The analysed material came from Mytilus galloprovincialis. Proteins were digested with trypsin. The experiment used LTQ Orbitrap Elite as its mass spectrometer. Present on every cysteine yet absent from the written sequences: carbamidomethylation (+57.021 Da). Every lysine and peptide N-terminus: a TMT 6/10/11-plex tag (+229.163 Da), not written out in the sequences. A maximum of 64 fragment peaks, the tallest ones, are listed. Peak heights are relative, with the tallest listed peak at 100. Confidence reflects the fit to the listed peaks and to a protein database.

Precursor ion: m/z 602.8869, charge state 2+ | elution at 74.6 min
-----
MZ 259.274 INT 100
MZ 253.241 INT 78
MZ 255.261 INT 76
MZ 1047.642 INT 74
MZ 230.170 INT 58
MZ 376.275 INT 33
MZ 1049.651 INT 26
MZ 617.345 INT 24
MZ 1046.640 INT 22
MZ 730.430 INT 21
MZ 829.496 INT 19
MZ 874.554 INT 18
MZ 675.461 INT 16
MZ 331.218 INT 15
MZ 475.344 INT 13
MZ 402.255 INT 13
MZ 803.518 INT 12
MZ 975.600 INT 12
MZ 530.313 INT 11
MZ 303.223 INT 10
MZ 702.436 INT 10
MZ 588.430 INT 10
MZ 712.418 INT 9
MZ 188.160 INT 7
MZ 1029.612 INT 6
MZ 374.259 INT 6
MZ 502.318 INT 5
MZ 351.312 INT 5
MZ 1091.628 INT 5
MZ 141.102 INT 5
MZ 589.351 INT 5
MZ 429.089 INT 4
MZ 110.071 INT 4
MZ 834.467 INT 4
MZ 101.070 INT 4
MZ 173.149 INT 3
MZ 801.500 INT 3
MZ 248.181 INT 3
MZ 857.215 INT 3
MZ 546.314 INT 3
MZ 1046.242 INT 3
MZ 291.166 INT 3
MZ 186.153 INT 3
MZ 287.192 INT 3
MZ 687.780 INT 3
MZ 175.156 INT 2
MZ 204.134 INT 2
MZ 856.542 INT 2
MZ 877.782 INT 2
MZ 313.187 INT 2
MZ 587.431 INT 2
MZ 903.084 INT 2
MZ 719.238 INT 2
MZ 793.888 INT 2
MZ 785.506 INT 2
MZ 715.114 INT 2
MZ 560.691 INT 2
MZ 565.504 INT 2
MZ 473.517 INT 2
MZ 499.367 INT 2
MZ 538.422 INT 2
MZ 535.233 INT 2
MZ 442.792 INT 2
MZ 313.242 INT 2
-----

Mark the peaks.
y1 at 376.275, y2 at 475.344, y3 at 588.430, y4 at 675.461, y5 at 803.518, y6 at 874.554, b1 at 331.218, b2 at 402.255, b3 at 530.313, b4 at 617.345, b5 at 730.430, b6 at 829.496, y5-H2O at 785.506, y6-H2O at 856.542, b5-H2O at 712.418, a1 at 303.223, a2 at 374.259, a3 at 502.318, a4 at 589.351, a5 at 702.436, a6 at 801.500, imm Q at 101.070, whole tag at 230.170

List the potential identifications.
TAQSLVK
Reliability: 0.99

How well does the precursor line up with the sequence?
m/z (calc) = 602.8869; error = 0.0 ppm.